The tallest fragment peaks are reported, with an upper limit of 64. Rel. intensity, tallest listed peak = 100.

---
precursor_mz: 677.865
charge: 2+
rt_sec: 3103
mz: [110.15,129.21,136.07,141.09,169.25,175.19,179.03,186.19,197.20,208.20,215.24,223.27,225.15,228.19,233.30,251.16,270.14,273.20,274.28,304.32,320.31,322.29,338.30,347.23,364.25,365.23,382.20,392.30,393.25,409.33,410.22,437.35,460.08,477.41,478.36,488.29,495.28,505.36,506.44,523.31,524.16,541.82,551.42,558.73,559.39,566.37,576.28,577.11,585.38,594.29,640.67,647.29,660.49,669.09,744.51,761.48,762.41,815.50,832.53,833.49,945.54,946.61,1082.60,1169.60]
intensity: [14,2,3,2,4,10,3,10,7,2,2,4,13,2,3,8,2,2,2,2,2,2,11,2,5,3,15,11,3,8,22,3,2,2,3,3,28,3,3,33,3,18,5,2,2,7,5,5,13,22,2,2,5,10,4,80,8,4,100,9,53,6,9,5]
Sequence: GQSHLAPINYVR, probability 99%
Mods: none | Share of listed intensity explained: 77% | Bonds covered: 8 of 11 | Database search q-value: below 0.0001 | Measured neutral mass: 1353.715 Da | Order taken from the database: G1-Q2, P7-I8, Y10-V11
Labelled peaks: y1 +R = 175.19; y3 +YV = 437.35; y4 +N = 551.42; y6 +PI = 761.48; y7 +A = 832.53; y8 +L = 945.54; y9 +H = 1082.60; y10 +S = 1169.60; y10++ = 585.38; b2 +GQ = 186.19; b3 +S = 273.20; b4 +H = 410.22; b5 +L = 523.31; b6 +A = 594.29; y6-NH3 = 744.51; y7-NH3 = 815.50; b2-NH3 = 169.25; b4-H2O = 392.30; b5-H2O = 505.36; a4 = 382.20; a5 = 495.28; a6 = 566.37; parent-H2O++ = 669.09; immonium H = 110.15; immonium Y = 136.07; b5 isotope = 524.16; y6 isotope = 762.41; y7 isotope = 833.49; y8 isotope = 946.61

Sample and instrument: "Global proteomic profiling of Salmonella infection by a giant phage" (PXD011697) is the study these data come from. Sample conditions: organism: Salmonella enterica serovar Typhimurium; material: cells; medium: M9CA medium with glucose. Proteolysis: trypsin. For these measurements the instrument was Orbitrap Fusion Lumos. MS2 resolution: low (0.5 m/z tolerance).